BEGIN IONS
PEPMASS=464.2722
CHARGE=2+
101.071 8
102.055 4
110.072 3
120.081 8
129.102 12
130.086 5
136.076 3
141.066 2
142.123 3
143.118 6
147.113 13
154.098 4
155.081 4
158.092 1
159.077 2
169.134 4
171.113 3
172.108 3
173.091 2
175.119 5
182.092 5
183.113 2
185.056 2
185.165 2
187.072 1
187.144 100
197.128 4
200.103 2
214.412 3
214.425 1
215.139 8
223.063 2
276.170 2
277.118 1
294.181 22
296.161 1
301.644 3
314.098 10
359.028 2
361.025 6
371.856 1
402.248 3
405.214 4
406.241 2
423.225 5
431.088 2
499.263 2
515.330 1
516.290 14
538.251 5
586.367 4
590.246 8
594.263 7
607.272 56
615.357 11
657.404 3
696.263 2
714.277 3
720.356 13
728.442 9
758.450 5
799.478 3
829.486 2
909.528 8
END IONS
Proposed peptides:
1) QALVNNIR	probable, 90%
PTMs: none
Chemical formula: C39H70N14O12
Calculated monoisotopic mass: 926.5298 Da
Matched intensity: 15%
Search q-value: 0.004
Order taken from the database: N6-I7
What each peak is: y4+ (516.290), y5+ (615.357), y6+ (728.442), a1+ (101.071), b2-H2O+ (182.092), y1+ (175.119), y7+ (799.478), y3+ (402.248), a2+ (172.108), b2+ (200.103), y4-NH3+ (499.263), y1-NH3+ (158.092), b3-NH3+ (296.161)

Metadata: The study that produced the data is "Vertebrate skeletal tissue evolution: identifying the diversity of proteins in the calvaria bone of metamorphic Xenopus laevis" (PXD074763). Source organism: Xenopus laevis. Recorded for this sample: material: calvaria bone (frontoparietal); time: stage NF60 (metamorphic tadpole). enzyme=trypsin. The data come from Q Exactive HF-X. Peaks come from MaxQuant's processed lists, in which most multiply charged fragments are given as 1+.